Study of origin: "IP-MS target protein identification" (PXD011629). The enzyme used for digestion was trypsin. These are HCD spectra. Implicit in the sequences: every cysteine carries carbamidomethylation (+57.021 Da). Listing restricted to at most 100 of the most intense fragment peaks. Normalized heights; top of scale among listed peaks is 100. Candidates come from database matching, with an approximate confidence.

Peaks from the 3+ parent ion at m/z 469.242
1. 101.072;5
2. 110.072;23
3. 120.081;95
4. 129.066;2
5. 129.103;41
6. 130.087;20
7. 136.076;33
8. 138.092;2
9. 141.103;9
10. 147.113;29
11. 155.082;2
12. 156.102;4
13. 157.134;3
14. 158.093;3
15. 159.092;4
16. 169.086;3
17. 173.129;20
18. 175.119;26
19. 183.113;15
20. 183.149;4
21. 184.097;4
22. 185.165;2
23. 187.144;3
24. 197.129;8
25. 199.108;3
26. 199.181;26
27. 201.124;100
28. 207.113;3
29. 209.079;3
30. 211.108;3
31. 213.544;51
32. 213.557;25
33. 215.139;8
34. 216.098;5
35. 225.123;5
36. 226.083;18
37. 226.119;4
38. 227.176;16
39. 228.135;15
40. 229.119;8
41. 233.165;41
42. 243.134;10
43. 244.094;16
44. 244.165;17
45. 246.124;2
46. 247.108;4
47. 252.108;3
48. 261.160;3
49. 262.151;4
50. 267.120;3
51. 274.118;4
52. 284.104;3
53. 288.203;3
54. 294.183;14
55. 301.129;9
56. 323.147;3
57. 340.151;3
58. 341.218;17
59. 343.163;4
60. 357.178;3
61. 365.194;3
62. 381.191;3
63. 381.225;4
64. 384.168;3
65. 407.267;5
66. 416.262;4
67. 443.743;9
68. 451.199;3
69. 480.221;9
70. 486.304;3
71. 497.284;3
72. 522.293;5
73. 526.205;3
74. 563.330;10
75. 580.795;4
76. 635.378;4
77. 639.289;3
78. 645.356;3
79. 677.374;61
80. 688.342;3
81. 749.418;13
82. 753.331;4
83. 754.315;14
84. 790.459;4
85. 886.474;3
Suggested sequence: DLQYHNLDLFK
Match probability: 99%
Elemental formula: C65H96N16O19
Backbone bonds with an ion: 9 of 10
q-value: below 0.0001
From protein: FAST kinase domain-containing protein 2, mitochondrial (FASTKD2, Q9NYY8)
Protein positions: 391-401
Species: Homo sapiens
Measured neutral mass: 1404.704 Da
Residues whose order the peaks leave open: D1-L2
Marked peaks: 201.12 = a2, 120.08 = immonium F, 129.10 = y1-H2O, 136.08 = immonium Y, 147.11 = y1, 110.07 = immonium H, 130.09 = y1-NH3, 294.18 = y2, 754.32 = b6-NH3, 749.42 = y6, 480.22 = internal HNLD, 443.74 = y7(2+), 229.12 = b2, 522.29 = y4, 407.27 = y3, 101.07 = immonium Q, 635.38 = y5, 343.16 = internal NLD, 580.80 = y9-NH3(2+), 753.33 = b6-H2O, 357.18 = b3, 886.47 = y7, 639.29 = b5-H2O, 340.15 = b3-NH3, 211.11 = b2-H2O, 365.19 = internal HNL
Apparently also in the isolation window: FINFQLR/2 at m/z 469.27, with 175.12 = y1, 261.16 = b2, 288.20 = y2, 416.26 = y3, 563.33 = y4, 677.37 = y5, 790.46 = y6